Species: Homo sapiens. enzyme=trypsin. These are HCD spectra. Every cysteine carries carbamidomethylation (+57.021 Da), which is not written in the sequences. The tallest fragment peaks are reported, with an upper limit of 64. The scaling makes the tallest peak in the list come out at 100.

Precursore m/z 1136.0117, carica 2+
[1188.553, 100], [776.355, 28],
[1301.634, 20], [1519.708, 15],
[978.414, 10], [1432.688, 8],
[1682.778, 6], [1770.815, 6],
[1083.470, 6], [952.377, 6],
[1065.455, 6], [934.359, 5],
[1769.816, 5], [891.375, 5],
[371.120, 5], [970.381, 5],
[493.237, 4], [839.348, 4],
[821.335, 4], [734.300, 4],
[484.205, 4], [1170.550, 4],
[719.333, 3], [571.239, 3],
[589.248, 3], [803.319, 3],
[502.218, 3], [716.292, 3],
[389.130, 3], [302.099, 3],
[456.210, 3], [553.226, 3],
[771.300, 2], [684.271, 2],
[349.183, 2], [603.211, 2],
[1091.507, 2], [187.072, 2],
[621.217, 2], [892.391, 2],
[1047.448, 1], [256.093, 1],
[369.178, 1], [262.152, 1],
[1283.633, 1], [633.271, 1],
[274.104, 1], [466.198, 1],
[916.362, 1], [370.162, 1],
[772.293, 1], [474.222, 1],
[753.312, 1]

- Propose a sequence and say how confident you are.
  DGESLSYSMLPLSDGPEGSSSR
Certainty: 0.99

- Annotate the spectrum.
    262.152 y2
  349.183 y3
  493.237 y5
  719.333 y7
  776.355 y8
  891.375 y9
  978.414 y10
  1091.507 y11
  1188.553 y12
  1301.634 y13
  1432.688 y14
  1519.708 y15
  1682.778 y16
  1769.816 y17
  302.099 b3
  389.130 b4
  502.218 b5
  589.248 b6
  839.348 b8
  970.381 b9
  1083.470 b10
  1170.550 y12-H2O
  1283.633 y13-H2O
  371.120 b4-H2O
  484.205 b5-H2O
  571.239 b6-H2O
  734.300 b7-H2O
  821.335 b8-H2O
  952.377 b9-H2O
  1065.455 b10-H2O
  274.104 a3
  474.222 a5
  187.072 int. GE
  1770.815 y17 iso1

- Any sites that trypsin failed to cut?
  Zero.

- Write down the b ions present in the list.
  b3, b4, b5, b6, b8, b9 and b10.

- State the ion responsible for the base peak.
  Peak at m/z 1188.553, assigned y12: the last 12 residues (PLSDGPEGSSSR), charge 1+.